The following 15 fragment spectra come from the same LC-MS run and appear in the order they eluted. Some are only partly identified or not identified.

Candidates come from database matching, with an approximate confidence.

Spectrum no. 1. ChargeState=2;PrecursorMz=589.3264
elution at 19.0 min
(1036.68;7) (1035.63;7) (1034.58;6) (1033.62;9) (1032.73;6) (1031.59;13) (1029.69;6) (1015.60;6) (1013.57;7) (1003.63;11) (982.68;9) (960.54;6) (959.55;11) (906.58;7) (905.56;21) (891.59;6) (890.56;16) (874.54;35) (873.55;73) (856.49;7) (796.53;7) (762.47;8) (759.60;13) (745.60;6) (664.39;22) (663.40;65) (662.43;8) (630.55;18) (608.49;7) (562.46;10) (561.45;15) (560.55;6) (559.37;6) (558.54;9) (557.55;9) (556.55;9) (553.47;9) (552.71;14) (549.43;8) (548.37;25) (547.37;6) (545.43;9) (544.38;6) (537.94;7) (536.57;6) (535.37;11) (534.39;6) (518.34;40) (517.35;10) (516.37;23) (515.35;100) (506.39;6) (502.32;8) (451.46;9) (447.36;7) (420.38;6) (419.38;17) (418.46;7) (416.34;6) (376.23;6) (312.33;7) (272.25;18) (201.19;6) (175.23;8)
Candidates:
  [iTRAQ8plex]-NEDVQLR (confidence 99%)
Peak assignments:
mz,ion
175.23,y1
416.34,y3
419.38,b1
420.38,b1 iso1
515.35,y4
516.37,y4 iso1
548.37,b2
549.43,b2 iso1
630.55,y5
663.40,b3
664.39,b3 iso1
745.60,b4-NH3
759.60,y6
762.47,b4
873.55,b5-NH3
874.54,b5-NH3 iso1
890.56,b5
891.59,b5 iso1
1003.63,b6

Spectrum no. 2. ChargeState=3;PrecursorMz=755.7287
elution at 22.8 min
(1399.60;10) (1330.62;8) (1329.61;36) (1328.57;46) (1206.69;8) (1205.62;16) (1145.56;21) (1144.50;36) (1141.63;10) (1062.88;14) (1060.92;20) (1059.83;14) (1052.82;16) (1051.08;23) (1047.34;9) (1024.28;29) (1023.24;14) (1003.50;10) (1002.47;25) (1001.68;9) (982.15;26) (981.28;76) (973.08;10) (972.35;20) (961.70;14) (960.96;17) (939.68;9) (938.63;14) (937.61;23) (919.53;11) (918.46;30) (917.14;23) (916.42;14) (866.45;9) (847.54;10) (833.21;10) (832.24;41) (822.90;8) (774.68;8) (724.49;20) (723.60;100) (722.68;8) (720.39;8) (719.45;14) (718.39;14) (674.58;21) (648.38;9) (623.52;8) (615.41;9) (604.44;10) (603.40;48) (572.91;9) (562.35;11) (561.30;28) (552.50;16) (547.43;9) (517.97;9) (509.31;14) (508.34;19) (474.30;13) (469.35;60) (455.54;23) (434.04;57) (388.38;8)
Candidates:
  [iTRAQ8plex]-EK[iTRAQ8plex]APSPEAEDEEVAR (confidence 99%)
Peak assignments:
mz,ion
434.04,b2++
469.35,b3++
474.30,y4
517.97,b4++
561.30,b5++
572.91,y10++
603.40,y5
604.44,y5 iso1
674.58,b7++
718.39,y6
774.68,b9++
822.90,b10-H2O++
832.24,b10++
916.42,y14++
918.46,y8
919.53,y8 iso1
937.61,b3
938.63,b3 iso1
960.96,b12++
1001.68,b13-H2O++
1047.34,y9
1144.50,y10
1145.56,y10 iso1
1328.57,y12
1329.61,y12 iso1
1399.60,y13

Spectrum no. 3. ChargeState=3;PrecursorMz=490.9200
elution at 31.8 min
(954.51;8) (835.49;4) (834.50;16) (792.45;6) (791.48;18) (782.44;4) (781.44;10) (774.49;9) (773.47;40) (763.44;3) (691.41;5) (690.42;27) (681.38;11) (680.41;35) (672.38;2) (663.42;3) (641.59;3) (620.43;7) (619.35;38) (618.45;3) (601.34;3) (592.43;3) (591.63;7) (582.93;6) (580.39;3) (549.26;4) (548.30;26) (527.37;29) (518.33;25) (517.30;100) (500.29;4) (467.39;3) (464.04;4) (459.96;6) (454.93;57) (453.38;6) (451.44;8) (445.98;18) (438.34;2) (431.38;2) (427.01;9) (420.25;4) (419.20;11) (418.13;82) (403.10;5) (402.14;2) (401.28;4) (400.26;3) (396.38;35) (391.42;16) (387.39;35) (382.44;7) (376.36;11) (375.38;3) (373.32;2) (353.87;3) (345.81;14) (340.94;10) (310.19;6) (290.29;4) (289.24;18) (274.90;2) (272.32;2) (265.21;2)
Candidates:
  [iTRAQ8plex]-ADGAATYVENR (confidence 99%)
Peak assignments:
mz,ion
289.24,y2
340.94,y5++
345.81,b5++
376.36,b1
387.39,b6-H2O++
391.42,y6++
396.38,b6++
400.26,y3-H2O
418.13,y3
419.20,y3 iso1
427.01,y7++
500.29,y4-NH3
517.30,y4
518.33,y4 iso1
527.37,b8++
548.30,b3 or y10++
601.34,b4-H2O
619.35,b4
620.43,b4 iso1
672.38,b5-H2O
680.41,y5
681.38,y5 iso1
690.42,b5
691.41,b5 iso1
773.47,b6-H2O
774.49,b6-H2O iso1
781.44,y6
782.44,y6 iso1
791.48,b6
792.45,b6 iso1
834.50,y7-H2O
954.51,b7

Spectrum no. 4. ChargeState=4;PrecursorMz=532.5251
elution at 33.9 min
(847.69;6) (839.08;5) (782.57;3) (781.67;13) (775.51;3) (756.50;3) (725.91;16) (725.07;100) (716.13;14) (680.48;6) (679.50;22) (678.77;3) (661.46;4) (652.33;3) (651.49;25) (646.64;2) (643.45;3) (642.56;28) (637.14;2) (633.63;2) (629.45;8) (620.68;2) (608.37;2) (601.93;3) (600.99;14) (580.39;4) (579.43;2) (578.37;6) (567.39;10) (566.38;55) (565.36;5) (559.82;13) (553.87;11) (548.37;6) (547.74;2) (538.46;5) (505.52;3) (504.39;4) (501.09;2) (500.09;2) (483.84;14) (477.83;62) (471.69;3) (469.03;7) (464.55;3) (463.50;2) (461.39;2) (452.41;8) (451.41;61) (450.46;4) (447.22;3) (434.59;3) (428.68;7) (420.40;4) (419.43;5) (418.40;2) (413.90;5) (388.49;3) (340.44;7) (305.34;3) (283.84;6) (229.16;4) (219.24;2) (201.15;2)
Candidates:
  [iTRAQ8plex]-SADLEHDQTM[Oxidation]LDK[iTRAQ8plex] (confidence 99%)
Peak assignments:
mz,ion
451.41,y1
452.41,y1 iso1
566.38,y2
567.39,y2 iso1
578.37,b3
579.43,b3 iso1
600.99,b8++
642.56,b9-H2O++
651.49,b9++
679.50,y3
680.48,y3 iso1
716.13,b10-H2O++
725.07,b10++
781.67,b11++

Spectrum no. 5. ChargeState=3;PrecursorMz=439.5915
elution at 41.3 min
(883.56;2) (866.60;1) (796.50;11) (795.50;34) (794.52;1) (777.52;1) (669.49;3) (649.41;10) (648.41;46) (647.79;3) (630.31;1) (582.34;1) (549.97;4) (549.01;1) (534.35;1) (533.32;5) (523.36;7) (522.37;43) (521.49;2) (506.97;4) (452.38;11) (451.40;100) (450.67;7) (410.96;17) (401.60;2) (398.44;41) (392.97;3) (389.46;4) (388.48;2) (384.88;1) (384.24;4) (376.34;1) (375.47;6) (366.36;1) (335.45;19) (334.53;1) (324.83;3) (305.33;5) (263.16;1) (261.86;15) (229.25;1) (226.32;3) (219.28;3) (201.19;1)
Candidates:
  [iTRAQ8plex]-SSATSGAK[iTRAQ8plex] (confidence 70%)
Peak assignments:
mz,ion
226.32,y1++
261.86,y2++
324.83,y4-H2O++
375.47,y5-H2O++
384.24,y5++
389.46,b6-H2O++
398.44,b6++
410.96,y6-H2O++
451.40,y1
452.38,y1 iso1
522.37,y2
523.36,y2 iso1
795.50,b6
796.50,b6 iso1

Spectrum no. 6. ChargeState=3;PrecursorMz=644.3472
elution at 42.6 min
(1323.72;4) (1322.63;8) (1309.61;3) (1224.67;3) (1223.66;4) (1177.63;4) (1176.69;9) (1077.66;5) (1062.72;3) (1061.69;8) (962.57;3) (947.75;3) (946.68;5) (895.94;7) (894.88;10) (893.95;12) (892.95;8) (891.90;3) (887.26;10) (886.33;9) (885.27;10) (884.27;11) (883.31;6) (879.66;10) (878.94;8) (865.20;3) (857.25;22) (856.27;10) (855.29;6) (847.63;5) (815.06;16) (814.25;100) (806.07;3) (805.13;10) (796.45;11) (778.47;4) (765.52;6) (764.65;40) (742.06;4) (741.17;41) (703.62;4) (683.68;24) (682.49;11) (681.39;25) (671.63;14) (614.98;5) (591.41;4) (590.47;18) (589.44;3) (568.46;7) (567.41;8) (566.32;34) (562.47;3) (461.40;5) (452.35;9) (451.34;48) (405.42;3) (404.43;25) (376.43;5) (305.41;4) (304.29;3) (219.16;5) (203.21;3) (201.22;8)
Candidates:
  [iTRAQ8plex]-VGELK[iTRAQ8plex]DDDFER (confidence 99%)
Peak assignments:
mz,ion
304.29,y2
376.43,a1
404.43,b1
405.42,b1 iso1
451.34,y3
452.35,y3 iso1
461.40,b2
562.47,a3
566.32,y4
567.41,y4 iso1
590.47,b3
591.41,b3 iso1
614.98,y7++
671.63,y8++
681.39,y5
682.49,y5 iso1
683.68,b7++
703.62,b4
741.17,b8++
764.65,y10++
796.45,y6
814.25,b9++
878.94,b10++

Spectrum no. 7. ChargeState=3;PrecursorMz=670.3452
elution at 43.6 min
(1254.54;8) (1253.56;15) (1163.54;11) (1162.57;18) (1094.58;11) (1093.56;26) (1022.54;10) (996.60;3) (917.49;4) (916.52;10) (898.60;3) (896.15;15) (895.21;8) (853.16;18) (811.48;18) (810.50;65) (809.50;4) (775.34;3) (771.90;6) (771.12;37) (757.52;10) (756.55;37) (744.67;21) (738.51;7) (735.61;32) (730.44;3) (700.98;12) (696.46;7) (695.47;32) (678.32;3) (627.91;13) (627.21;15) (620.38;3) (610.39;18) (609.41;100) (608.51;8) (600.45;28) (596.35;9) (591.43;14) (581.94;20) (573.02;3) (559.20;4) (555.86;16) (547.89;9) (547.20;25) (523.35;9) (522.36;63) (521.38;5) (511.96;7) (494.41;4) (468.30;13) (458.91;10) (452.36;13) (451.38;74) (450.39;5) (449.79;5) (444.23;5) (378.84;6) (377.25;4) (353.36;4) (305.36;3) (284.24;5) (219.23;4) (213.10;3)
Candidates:
  [iTRAQ8plex]-YQVDPDAC[Carbamidomethyl]FSAK[iTRAQ8plex] (confidence 99%)
Peak assignments:
mz,ion
305.36,y3++
378.84,y4++
451.38,y1
452.36,y1 iso1
458.91,y5++
468.30,b1
494.41,y6++
511.96,b6++
522.36,y2
523.35,y2 iso1
547.20,b7++
591.43,y3-H2O or y8-H2O++
596.35,b2
600.45,y8++
609.41,y3
610.39,y3 iso1
627.21,b8++
678.32,b3-NH3
695.47,b3
696.46,b3 iso1
700.98,b9++
735.61,b10-H2O++
738.51,y4-H2O
744.67,b10++
756.55,y4
757.52,y4 iso1
771.12,b11-H2O++ or y11++
810.50,b4
811.48,b4 iso1
916.52,y5
917.49,y5 iso1
1022.54,b6
1093.56,b7
1094.58,b7 iso1
1253.56,b8
1254.54,b8 iso1

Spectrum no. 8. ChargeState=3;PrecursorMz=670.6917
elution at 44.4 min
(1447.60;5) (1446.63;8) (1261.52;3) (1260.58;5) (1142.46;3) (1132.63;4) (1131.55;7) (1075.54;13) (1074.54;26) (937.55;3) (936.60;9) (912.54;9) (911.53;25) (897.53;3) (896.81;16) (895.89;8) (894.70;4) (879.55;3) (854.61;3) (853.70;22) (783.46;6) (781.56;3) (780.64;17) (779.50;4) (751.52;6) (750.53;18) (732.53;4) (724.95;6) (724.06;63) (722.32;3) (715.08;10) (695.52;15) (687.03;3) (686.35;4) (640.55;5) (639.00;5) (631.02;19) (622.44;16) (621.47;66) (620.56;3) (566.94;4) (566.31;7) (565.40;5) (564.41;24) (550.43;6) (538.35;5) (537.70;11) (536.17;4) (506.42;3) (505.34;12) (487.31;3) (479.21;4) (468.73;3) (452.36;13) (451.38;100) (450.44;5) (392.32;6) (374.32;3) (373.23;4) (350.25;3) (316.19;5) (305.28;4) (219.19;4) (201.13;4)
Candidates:
  [iTRAQ8plex]-SLYDQYGEEGLK[iTRAQ8plex] (confidence 99%)
Peak assignments:
mz,ion
392.32,b1
451.38,y1
452.36,y1 iso1
468.73,y6++
487.31,b2-H2O
505.34,b2
506.42,b2 iso1
537.70,b6++
550.43,y7++
564.41,y2
565.40,y2 iso1
566.31,b7++
621.47,y3
622.44,y3 iso1
631.02,b8++
686.35,b9-H2O++
695.52,b9++
715.08,b10-H2O++
724.06,b10++
732.53,y4-H2O
750.53,y4
751.52,y4 iso1
780.64,b11++
783.46,b4
879.55,y5
911.53,b5
912.54,b5 iso1
936.60,y6
937.55,y6 iso1
1074.54,b6
1075.54,b6 iso1
1131.55,b7
1132.63,b7 iso1
1260.58,b8
1261.52,b8 iso1
1446.63,b10
1447.60,b10 iso1

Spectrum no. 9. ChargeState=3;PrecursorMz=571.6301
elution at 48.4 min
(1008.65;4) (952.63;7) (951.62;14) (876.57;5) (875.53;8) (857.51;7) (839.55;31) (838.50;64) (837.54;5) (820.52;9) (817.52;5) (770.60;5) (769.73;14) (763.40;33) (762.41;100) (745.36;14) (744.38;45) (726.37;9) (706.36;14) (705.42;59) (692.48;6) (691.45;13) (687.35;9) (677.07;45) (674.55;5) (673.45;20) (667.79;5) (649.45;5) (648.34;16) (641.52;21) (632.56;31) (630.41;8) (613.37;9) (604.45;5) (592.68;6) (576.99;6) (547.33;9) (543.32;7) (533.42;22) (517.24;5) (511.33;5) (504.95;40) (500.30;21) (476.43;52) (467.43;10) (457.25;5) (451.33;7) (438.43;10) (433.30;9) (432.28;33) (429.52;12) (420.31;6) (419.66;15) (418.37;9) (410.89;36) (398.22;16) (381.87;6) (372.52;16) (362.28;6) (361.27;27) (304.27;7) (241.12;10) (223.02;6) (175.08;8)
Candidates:
  [iTRAQ8plex]-LEGSFLGGSEAGER (confidence 99%)
Peak assignments:
mz,ion
175.08,y1
304.27,y2
361.27,y3
362.28,y3 iso1
381.87,y8++
418.37,b1
429.52,y9-H2O++
432.28,y4
433.30,y4 iso1
438.43,y9++
476.43,b6++
504.95,b7++
533.42,b8++
543.32,y5-H2O
547.33,b2
576.99,b9++
604.45,b3
630.41,y6-H2O
632.56,b10-H2O++
641.52,b10++
648.34,y6
649.45,y6 iso1
673.45,b4-H2O
674.55,b4-H2O iso1
677.07,b11++
687.35,y7-H2O
691.45,b4
692.48,b4 iso1
705.42,y7 or b12++
762.41,y8
763.40,y8 iso1
820.52,b5-H2O
838.50,b5
839.55,b5 iso1
857.51,y9-H2O
875.53,y9
876.57,y9 iso1
951.62,b6
952.63,b6 iso1
1008.65,b7

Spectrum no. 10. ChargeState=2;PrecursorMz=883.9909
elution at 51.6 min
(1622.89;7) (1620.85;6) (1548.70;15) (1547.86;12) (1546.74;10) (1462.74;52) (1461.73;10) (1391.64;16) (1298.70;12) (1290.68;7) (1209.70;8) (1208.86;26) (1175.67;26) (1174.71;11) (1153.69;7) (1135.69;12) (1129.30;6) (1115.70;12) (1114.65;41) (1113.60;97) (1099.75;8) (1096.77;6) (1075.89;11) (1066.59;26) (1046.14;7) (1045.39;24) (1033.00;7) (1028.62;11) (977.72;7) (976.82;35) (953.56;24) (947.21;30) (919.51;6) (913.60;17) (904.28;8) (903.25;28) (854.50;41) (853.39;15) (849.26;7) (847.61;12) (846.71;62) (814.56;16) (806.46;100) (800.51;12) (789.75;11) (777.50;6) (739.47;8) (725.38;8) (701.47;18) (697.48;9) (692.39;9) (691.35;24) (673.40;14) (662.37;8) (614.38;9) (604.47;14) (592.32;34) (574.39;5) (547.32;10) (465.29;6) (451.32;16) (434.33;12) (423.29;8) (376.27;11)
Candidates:
  [iTRAQ8plex]-ATDFDVLSYK[iTRAQ8plex] (confidence 99%)
Peak assignments:
mz,ion
376.27,b1
434.33,y1-NH3
451.32,y1
574.39,b3-H2O
592.32,b3
614.38,y2
701.47,y3
739.47,b4
814.56,y4
854.50,b5
913.60,y5
953.56,b6
1028.62,y6
1066.59,b7
1135.69,b8-H2O
1153.69,b8
1175.67,y7
1290.68,y8
1298.70,b9-H2O
1391.64,y9

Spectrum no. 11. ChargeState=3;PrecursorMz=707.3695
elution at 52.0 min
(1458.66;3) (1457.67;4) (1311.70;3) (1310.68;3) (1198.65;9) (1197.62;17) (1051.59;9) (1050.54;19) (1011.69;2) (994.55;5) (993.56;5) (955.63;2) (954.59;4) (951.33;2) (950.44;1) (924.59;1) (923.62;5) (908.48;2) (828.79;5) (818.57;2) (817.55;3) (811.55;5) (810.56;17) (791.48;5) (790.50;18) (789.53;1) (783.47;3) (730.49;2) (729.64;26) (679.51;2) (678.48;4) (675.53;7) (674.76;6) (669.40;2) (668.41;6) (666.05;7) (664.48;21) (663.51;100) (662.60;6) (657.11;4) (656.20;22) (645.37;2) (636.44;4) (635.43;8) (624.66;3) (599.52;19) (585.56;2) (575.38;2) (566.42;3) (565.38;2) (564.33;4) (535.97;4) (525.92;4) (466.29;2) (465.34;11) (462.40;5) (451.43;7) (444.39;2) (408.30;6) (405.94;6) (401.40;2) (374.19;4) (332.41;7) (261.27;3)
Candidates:
  [iTRAQ8plex]-C[Carbamidomethyl]PLDPYFIM[Oxidation]PDK[iTRAQ8plex] (confidence 99%)
Peak assignments:
mz,ion
332.41,y3++
405.94,y4++
451.43,y1
462.40,y5++
465.34,b1
466.29,b1 iso1
525.92,b6++
535.97,y6++
566.42,y2
599.52,b7++
656.20,b8++
663.51,y3
664.48,y3 iso1
666.05,y8++
675.53,b3
729.64,b9++
790.50,b4
791.48,b4 iso1
810.56,y4
811.55,y4 iso1
828.79,y11++
923.62,y5
924.59,y5 iso1
1050.54,b6
1051.59,b6 iso1
1197.62,b7
1198.65,b7 iso1
1310.68,b8
1311.70,b8 iso1
1457.67,b9
1458.66,b9 iso1

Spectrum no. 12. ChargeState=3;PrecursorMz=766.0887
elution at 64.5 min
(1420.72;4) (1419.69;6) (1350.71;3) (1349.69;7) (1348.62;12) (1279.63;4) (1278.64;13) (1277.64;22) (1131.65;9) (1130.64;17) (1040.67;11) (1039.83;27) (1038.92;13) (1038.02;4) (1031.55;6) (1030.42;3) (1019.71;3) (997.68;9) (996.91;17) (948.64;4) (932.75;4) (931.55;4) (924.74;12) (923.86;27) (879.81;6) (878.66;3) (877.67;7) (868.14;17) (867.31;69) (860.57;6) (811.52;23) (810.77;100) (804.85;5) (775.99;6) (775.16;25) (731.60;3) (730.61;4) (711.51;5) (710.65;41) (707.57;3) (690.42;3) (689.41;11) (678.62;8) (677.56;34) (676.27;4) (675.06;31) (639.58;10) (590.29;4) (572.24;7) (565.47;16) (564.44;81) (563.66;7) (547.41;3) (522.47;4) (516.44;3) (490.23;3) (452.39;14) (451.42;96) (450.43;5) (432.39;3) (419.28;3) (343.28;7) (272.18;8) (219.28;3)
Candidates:
  [Acetyl]-M[Oxidation]ELSAVGERVFAAEALLK[iTRAQ8plex] (confidence 99%)
Peak assignments:
mz,ion
432.39,b3
451.42,y1
452.39,y1 iso1
516.44,b9++
547.41,y2-NH3
564.44,y2
565.47,y2 iso1
572.24,b5-H2O
590.29,b5
639.58,b11++
675.06,b12++
677.56,y3
678.62,y3 iso1
689.41,b6
690.42,b6 iso1
710.65,b13++
730.61,y4-H2O
775.16,b14++
810.77,b15++
860.57,y5-NH3
867.31,b16++
877.67,y5
878.66,y5 iso1
923.86,b17++
931.55,y6-NH3
948.64,y6
1019.71,y7
1031.55,b9
1130.64,b10
1131.65,b10 iso1
1277.64,b11
1278.64,b11 iso1
1348.62,b12
1349.69,b12 iso1
1419.69,b13
1420.72,b13 iso1

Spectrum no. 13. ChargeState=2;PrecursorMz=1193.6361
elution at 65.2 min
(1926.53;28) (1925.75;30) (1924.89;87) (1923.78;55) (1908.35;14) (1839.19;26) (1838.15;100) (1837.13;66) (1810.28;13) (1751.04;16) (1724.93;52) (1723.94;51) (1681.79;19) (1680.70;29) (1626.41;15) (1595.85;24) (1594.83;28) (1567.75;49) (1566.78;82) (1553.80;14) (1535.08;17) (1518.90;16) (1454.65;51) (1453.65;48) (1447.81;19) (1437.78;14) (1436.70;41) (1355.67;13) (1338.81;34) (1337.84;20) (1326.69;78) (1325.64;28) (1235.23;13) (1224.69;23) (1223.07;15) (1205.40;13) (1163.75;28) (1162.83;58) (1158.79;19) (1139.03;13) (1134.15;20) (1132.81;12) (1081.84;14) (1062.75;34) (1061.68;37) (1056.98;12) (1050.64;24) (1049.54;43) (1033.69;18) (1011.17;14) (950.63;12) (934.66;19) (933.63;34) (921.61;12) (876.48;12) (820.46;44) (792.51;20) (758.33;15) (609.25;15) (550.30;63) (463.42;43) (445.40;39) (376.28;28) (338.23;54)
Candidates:
  [iTRAQ8plex]-ASPFLLQYIQEEIPDYR (confidence 99%)
Peak assignments:
mz,ion
338.23,y2
376.28,b1
445.40,b2-H2O
463.42,b2
550.30,y4
792.51,y6 or a5
820.46,b5
921.61,y7
933.63,b6
934.66,b6 iso1
1033.69,a7
1049.54,y8
1050.64,y8 iso1
1061.68,b7
1224.69,b8
1325.64,y10
1337.84,b9
1436.70,y11-NH3
1437.78,y11-NH3 iso1
1447.81,b10-H2O
1453.65,y11
1454.65,y11 iso1
1566.78,y12
1567.75,y12 iso1
1594.83,b11
1595.85,b11 iso1
1723.94,b12
1724.93,b12 iso1
1837.13,b13

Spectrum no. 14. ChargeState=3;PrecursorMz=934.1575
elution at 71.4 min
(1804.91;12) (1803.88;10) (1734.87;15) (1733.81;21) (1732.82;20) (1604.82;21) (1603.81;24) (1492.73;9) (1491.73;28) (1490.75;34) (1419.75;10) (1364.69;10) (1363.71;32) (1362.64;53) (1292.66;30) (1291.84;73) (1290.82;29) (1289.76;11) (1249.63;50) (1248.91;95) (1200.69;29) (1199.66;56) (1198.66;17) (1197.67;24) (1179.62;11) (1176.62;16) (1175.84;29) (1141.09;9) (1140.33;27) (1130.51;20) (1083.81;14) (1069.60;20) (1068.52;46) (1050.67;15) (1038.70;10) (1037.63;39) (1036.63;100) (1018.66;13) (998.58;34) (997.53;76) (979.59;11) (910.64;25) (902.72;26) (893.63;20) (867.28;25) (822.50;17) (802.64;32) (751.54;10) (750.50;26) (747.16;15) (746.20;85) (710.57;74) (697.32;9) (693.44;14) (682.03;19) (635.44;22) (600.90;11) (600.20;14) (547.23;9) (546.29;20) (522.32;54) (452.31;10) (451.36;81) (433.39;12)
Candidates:
  [iTRAQ8plex]-QIFETIYYGALEASC[Carbamidomethyl]DLAK[iTRAQ8plex] (confidence 99%)
Peak assignments:
mz,ion
433.39,b1 or y1-H2O
451.36,y1
452.31,y1 iso1
522.32,y2
546.29,b2
547.23,b2 iso1
635.44,y3
682.03,b8++
693.44,b3
710.57,b9++
746.20,b10++
750.50,y4
751.54,y4 iso1
802.64,b11++
822.50,b4
867.28,b12++
893.63,b13-H2O++
902.72,b13++
910.64,y5
979.59,y6-H2O
997.53,y6
998.58,y6 iso1
1018.66,b6-H2O
1036.63,b6
1037.63,b6 iso1
1068.52,y7
1069.60,y7 iso1
1083.81,b16++
1140.33,b17++
1175.84,b18++ or y18-H2O++
1179.62,y8-H2O
1197.67,y8
1198.66,y8 iso1
1199.66,b7
1200.69,b7 iso1
1362.64,b8
1363.71,b8 iso1
1419.75,b9
1490.75,b10
1491.73,b10 iso1
1603.81,b11
1604.82,b11 iso1
1732.82,b12
1733.81,b12 iso1
1803.88,b13
1804.91,b13 iso1

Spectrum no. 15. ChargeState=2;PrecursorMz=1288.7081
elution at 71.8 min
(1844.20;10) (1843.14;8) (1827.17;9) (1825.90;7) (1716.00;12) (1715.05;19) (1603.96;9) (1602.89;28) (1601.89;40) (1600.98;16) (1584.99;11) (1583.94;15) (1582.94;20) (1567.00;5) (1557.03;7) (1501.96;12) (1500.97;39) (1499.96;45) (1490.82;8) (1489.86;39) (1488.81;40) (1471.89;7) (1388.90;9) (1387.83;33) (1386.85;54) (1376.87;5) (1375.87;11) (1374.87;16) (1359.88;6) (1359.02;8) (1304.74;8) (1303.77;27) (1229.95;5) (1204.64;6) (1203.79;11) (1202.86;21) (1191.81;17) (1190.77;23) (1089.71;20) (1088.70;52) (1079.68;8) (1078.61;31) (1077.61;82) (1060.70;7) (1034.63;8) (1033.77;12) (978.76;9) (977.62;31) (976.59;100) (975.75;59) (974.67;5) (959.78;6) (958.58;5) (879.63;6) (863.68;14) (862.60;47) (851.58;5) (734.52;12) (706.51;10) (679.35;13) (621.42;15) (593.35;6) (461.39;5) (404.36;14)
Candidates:
  [iTRAQ8plex]-VGC[Carbamidomethyl]LQLINALITPAEELDFR (confidence 99%)
Peak assignments:
mz,ion
404.36,b1
461.39,b2
593.35,a3
621.42,b3
679.35,y5
706.51,a4
734.52,b4
862.60,b5
863.68,b5 iso1
879.63,y7
975.75,b6
976.59,y8
977.62,y8 iso1
1060.70,a7
1077.61,y9
1078.61,y9 iso1
1088.70,b7
1089.71,b7 iso1
1190.77,y10
1191.81,y10 iso1
1202.86,b8
1203.79,b8 iso1
1303.77,y11
1304.74,y11 iso1
1359.02,a10
1374.87,y12
1375.87,y12 iso1
1386.85,b10
1387.83,b10 iso1
1488.81,y13
1489.86,y13 iso1
1499.96,b11
1500.97,b11 iso1
1582.94,b12-H2O
1600.98,b12
1601.89,y14
1602.89,y14 iso1
1715.05,y15
1716.00,y15 iso1
1843.14,y16
1844.20,y16 iso1

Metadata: The origin of the sample is Rattus rattus. Conditions of this sample: material: INS-1E insulinoma cells; strain: INS-1E. Peptides were generated by digestion with trypsin. Fragmentation: CID; instrument: LTQ Orbitrap Velos. The fragment scans are low resolution (about ±0.5 m/z).